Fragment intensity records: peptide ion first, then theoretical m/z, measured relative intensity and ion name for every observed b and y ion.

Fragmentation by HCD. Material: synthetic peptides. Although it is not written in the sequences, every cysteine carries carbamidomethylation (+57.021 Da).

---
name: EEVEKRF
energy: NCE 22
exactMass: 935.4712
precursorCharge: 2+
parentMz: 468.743
peak_list:
  259.092: 562  # b2
  322.187: 188  # y2
  339.700: 500  # y5^2
  358.161: 62  # b3
  386.203: 625  # b6^2
  404.222: 375  # y6^2
  450.282: 438  # y3
  487.203: 62  # b4
  579.325: 562  # y4
  678.393: 1000  # y5
  771.400: 62  # b6

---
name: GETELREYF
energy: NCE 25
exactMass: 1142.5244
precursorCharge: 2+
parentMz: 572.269
peak_list:
  166.086: 620  # y1
  187.071: 490  # b2
  288.119: 170  # b3
  329.150: 190  # y2
  408.198: 20  # b7^2
  417.162: 60  # b4
  479.237: 400  # y7^2
  489.730: 100  # b8^2
  530.246: 30  # b5
  614.293: 360  # y4
  686.347: 130  # b6
  727.377: 670  # y5
  815.389: 370  # b7
  856.420: 490  # y6
  957.468: 1000  # y7
  978.453: 610  # b8

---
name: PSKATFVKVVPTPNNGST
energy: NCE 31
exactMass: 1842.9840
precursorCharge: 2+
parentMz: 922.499
peak_list:
  185.092: 91  # b2
  313.187: 318  # b3
  378.162: 61  # y4
  384.224: 197  # b4
  485.272: 121  # b5
  589.258: 1000  # y6
  632.340: 121  # b6
  690.305: 76  # y7
  731.409: 394  # b7
  733.922: 61  # b14^2
  787.358: 712  # y8
  790.943: 106  # b15^2
  819.454: 61  # b16^2
  830.457: 61  # y16^2
  859.504: 106  # b8
  862.970: 91  # b17^2
  886.427: 303  # y9
  958.572: 379  # b9
  1057.641: 788  # b10
  1113.590: 167  # y11
  1154.693: 76  # b11
  1212.658: 106  # y12
  1255.741: 227  # b12
  1359.727: 76  # y13
  1460.774: 61  # y14
  1531.812: 76  # y15

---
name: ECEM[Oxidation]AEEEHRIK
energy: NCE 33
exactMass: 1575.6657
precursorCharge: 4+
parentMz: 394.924
peak_list:
  147.113: 663  # y1
  228.138: 47  # y5^3
  260.197: 233  # y2
  277.182: 756  # y4^2
  290.081: 209  # b2
  341.703: 302  # y5^2
  406.225: 582  # y6^2
  416.298: 593  # y3
  419.123: 488  # b3
  470.746: 570  # y7^2
  506.265: 1000  # y8^2
  553.357: 732  # y4
  566.159: 70  # b4
  682.399: 349  # y5
  811.442: 291  # y6

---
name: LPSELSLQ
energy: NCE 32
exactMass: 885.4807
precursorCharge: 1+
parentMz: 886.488
peak_list:
  147.076: 120  # y1
  211.144: 110  # b2
  260.160: 100  # y2
  298.176: 80  # b3
  427.219: 1000  # b4
  540.303: 260  # b5
  627.335: 210  # b6
  740.419: 90  # b7
  773.404: 140  # y7

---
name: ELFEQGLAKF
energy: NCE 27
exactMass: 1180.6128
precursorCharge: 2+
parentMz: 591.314
peak_list:
  166.086: 240  # y1
  243.134: 380  # b2
  294.181: 410  # y2
  332.195: 10  # y6^2
  365.218: 280  # y3
  390.202: 60  # b3
  396.716: 20  # y7^2
  470.250: 260  # y8^2
  478.302: 60  # y4
  519.245: 40  # b4
  526.792: 40  # y9^2
  535.324: 470  # y5
  663.382: 360  # y6
  704.325: 30  # b6
  792.425: 540  # y7
  817.409: 50  # b7
  888.446: 70  # b8
  939.493: 1000  # y8
  1052.578: 30  # y9

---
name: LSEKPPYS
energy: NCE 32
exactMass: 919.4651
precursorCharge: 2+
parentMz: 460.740
peak_list:
  106.050: 60  # y1
  201.123: 80  # b2
  269.113: 20  # y2
  278.160: 20  # b5^2
  326.687: 60  # b6^2
  366.166: 70  # y3
  463.219: 1000  # y4
  555.314: 50  # b5
  591.314: 100  # y5
  652.366: 20  # b6
  720.356: 80  # y6
  807.388: 200  # y7
  815.430: 10  # b7

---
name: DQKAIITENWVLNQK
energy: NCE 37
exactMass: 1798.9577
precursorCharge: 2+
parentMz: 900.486
peak_list:
  147.113: 110  # y1
  244.093: 500  # b2
  275.171: 180  # y2
  372.188: 420  # b3
  389.214: 470  # y3
  443.225: 1000  # b4
  502.298: 690  # y4
  556.309: 290  # b5
  601.367: 210  # y5
  669.393: 120  # b6
  770.441: 30  # b7
  787.446: 170  # y6
  901.489: 180  # y7
  1013.526: 50  # b9
  1030.532: 60  # y8
  1131.579: 300  # y9
  1244.663: 230  # y10
  1357.747: 50  # y11
  1428.785: 40  # y12

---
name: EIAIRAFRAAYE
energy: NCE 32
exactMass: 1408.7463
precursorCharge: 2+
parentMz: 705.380
peak_list:
  148.060: 60  # y1
  243.134: 110  # b2
  311.124: 160  # y2
  314.171: 100  # b3
  479.285: 140  # b8^2
  492.257: 30  # y8^2
  550.322: 60  # b10^2
  584.317: 50  # y10^2
  631.854: 190  # b11^2
  640.859: 1000  # y11^2
  756.367: 70  # y6
  827.405: 140  # y7